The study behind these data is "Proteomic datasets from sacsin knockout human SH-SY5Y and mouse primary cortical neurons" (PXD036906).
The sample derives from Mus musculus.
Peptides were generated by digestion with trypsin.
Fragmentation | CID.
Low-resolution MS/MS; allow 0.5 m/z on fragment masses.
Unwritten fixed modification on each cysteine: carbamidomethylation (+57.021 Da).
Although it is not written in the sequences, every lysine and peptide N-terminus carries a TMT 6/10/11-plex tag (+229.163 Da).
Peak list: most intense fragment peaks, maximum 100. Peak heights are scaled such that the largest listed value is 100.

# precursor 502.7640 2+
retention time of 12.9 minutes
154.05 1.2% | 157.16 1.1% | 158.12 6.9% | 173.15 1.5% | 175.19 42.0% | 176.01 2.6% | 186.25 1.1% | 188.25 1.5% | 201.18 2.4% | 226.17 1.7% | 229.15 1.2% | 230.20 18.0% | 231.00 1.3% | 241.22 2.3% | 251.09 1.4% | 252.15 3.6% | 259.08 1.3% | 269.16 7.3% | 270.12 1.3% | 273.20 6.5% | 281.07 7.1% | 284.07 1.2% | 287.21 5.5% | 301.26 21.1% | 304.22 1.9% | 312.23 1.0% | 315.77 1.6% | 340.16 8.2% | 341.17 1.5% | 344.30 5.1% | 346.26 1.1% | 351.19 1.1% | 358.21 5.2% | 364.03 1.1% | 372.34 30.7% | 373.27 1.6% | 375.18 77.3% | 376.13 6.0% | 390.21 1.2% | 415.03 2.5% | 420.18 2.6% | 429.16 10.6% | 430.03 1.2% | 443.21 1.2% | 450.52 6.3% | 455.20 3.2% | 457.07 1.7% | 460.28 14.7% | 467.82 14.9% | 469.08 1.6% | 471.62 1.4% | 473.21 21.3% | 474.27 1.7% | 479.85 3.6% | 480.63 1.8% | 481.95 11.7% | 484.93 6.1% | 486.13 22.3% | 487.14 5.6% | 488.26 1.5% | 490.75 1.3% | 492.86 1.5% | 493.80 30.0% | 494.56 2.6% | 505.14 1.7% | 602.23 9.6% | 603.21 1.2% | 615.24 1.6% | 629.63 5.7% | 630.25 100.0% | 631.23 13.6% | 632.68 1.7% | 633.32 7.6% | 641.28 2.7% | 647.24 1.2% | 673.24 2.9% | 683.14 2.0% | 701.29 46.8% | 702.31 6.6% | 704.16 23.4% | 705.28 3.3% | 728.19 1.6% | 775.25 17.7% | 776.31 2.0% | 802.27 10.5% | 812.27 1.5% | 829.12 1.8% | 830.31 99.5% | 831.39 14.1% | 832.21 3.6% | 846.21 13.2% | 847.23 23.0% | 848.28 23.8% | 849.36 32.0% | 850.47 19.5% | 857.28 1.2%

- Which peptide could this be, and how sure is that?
  AAEEAER
Match confidence: 0.99
Alternative assignments: none

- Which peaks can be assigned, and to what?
  y1-NH3: 158.12
y1: 175.19
a1: 273.20
y2-NH3: 287.21
b1: 301.26
a2: 344.30
y3-NH3: 358.21
b2: 372.34
b2 iso1: 373.27
y3: 375.18
y3 iso1: 376.13
a3: 473.21
y4-H2O: 486.13
precursor-H2O^2+: 493.80
b4: 630.25
b4 iso1: 631.23
y5: 633.32
b5: 701.29
b5 iso1: 702.31
y6: 704.16
y6 iso1: 705.28
b6: 830.31
b6 iso1: 831.39